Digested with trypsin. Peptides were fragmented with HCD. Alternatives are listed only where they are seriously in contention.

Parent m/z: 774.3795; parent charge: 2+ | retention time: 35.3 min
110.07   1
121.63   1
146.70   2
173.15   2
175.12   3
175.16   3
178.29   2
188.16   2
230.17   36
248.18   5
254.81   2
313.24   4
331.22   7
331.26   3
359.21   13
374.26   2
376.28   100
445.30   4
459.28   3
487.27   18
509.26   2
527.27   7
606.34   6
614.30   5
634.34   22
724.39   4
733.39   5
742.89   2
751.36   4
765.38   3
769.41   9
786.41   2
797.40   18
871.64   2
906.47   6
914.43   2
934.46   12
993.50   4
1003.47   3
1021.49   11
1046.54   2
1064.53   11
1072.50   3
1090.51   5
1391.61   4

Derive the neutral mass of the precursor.
Neutral mass = 2 × (m/z − 1.00728) = 1546.744 Da.

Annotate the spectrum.
y(1) 376.28
y(2) 527.27
y(3) 614.30
y(4) 751.36
y(5) 914.43
b(1) 359.21
b(2) 487.27
b(3) 634.34
b(4) 797.40
b(5) 934.46
b(6) 1021.49
y(2)-H2O 509.26
a(1) 331.22
a(2) 459.28
a(3) 606.34
a(4) 769.41
a(5) 906.47
a(6) 993.50
parent-H2O^2 765.38
immonium H 110.07
cleaved tag 230.17

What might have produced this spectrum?
[TMT6plex]-EQFYHSC[Trioxidation]K[TMT6plex], 90%

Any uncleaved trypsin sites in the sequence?
The peptide contains none.

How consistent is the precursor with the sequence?
Calculated m/z 774.3819 implies an error of -3.1 ppm.

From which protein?
CDK5 regulatory subunit-associated protein 3 (CDK5RAP3, Q96JB5, Homo sapiens), residues 159 to 166 (shared; other genes: 1).

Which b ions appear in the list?
b1, b2, b3, b4, b5 and b6.